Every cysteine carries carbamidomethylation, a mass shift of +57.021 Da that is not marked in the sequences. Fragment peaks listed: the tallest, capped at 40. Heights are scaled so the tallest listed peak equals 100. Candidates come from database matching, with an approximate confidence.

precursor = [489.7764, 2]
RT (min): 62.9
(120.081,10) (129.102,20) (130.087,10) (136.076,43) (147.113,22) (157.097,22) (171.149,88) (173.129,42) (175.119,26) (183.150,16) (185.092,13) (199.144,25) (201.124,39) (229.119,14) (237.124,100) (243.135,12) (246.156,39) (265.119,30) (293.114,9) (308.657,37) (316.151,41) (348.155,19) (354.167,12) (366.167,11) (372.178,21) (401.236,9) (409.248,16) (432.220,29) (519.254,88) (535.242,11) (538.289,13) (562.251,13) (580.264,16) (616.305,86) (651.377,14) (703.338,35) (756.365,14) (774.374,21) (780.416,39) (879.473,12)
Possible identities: {"VVEIEYVK": 0.90}
PTMs: none
Molecular formula: C46H75N9O14
Theoretical neutral mass: 977.5433 Da
Precursor mass error: -5.2 ppm
Explained intensity: 31%
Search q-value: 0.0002
Residues whose order the peaks leave open: Y6-V7
Explained peaks: 129.102 y1-H2O | 130.087 y1-NH3 | 136.076 imm Y | 147.113 y1 | 171.149 a2 | 199.144 b2 | 354.167 int. EIE-H2O | 372.178 int. EIE | 409.248 y3 | 535.242 int. EIEY | 538.289 y4 | 651.377 y5 | 780.416 y6 | 879.473 y7
Looks chimeric with: TYTVDIASPSGEAR, 3+, precursor 489.58. Ions: 175.119 y1 | 246.156 y2 | 265.119 b2 | 366.167 b3 | 432.220 y4 | 519.254 y5 | 580.264 b5 | 616.305 y6 | 703.338 y7 | 774.374 y8

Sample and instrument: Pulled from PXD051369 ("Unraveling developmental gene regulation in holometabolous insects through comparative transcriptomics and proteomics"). Organism: Bombyx mori. Sample details: material: whole animal; time: egg, freshly laid (white); stage: egg. Peptides were produced with trypsin as the protease. Precursors were fragmented using HCD; instrument: Orbitrap Exploris 480.